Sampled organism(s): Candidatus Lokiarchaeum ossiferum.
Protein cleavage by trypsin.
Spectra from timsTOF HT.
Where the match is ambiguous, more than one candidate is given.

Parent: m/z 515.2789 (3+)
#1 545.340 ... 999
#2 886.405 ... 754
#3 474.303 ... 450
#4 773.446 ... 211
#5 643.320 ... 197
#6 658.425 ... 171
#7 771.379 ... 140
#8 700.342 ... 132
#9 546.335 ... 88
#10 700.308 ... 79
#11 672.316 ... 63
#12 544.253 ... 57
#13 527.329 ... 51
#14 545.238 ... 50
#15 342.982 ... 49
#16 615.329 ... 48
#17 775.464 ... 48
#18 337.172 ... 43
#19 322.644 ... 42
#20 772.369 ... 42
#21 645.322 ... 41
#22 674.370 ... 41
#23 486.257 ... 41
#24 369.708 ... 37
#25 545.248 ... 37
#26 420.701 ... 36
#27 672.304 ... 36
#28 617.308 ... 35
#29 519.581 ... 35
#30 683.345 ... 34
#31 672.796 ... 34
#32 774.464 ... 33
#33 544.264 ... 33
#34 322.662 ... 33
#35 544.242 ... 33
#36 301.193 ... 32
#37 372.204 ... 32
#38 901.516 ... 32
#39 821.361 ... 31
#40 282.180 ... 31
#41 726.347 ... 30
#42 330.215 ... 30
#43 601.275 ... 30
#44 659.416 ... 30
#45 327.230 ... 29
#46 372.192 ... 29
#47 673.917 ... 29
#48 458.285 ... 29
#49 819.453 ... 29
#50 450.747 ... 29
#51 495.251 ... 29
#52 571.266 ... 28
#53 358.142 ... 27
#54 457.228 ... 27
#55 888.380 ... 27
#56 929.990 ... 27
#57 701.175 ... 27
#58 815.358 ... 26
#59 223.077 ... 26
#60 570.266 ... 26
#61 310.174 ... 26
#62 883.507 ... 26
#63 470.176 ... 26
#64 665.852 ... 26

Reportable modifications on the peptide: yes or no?
No, none to report.

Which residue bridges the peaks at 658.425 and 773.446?
The gap comes to 115.021. The residue that fits is aspartate (D), residue mass 115.027.

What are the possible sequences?
VSHGYVGADIASLVR (confidence 99%)

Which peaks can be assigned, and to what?
y4+ 474.303, y5-H2O+ 527.329, b5+ 544.253, y5+ 545.340, a6+ 615.329, b6+ 643.320, y6+ 658.425, b7+ 700.342, b8+ 771.379, y7+ 773.446, y9-H2O+ 883.507, b9+ 886.405, y9+ 901.516

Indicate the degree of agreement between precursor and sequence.
The calculated m/z is 515.2791, so the error is -0.4 ppm.

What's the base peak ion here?
m/z 545.340 is assigned as y5+, that is, the last 5 residues (ASLVR), charge 1+.

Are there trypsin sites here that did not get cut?
Count: 0.